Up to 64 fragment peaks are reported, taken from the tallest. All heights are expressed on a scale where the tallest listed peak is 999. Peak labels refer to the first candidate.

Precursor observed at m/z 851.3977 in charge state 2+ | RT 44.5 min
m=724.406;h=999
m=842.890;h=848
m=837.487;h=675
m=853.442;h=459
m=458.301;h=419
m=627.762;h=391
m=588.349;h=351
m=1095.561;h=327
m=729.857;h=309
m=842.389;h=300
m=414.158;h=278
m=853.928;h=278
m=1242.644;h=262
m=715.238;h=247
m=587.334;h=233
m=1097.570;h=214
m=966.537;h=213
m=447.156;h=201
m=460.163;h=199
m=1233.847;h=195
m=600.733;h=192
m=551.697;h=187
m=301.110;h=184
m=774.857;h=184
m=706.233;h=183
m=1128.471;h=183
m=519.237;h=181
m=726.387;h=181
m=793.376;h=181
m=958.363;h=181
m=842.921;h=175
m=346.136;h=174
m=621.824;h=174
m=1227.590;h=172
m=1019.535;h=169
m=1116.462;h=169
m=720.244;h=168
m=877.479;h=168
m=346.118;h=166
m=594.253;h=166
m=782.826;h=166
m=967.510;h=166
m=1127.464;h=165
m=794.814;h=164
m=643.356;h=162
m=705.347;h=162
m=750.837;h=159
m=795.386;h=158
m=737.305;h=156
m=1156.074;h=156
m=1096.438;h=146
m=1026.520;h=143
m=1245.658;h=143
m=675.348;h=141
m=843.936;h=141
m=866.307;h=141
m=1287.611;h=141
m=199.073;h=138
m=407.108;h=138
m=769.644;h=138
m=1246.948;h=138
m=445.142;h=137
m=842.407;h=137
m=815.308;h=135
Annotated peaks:
y4: 458.301
y6 +HE: 724.406
y7 +I: 837.487
y8 +E: 966.537
y9 +E: 1095.561
y10 +F: 1242.644
y10 2+: 621.824
y12 2+ +SE: 729.857
b4: 460.163
parent-H2O 2+: 842.407
parent-NH3 2+: 842.890
int(FEEI): 519.237
Best match: ENSEFEEIHEVIAR
Reliability: 0.99
Other possibilities: n/a
Precursor mass error: -11.6 ppm
Share of listed intensity explained: 33%
Cleavages seen: 7 of 13
Neutral mass: 1700.781 Da

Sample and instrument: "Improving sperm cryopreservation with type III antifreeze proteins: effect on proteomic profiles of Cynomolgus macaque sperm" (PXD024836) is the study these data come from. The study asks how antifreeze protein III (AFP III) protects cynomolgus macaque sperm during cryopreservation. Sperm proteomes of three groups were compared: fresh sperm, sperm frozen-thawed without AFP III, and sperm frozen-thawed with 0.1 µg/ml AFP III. Sample details: organism: Macaca fascicularis; material: sperm. The peptides result from digestion with trypsin. The spectra were recorded on timsTOF Pro.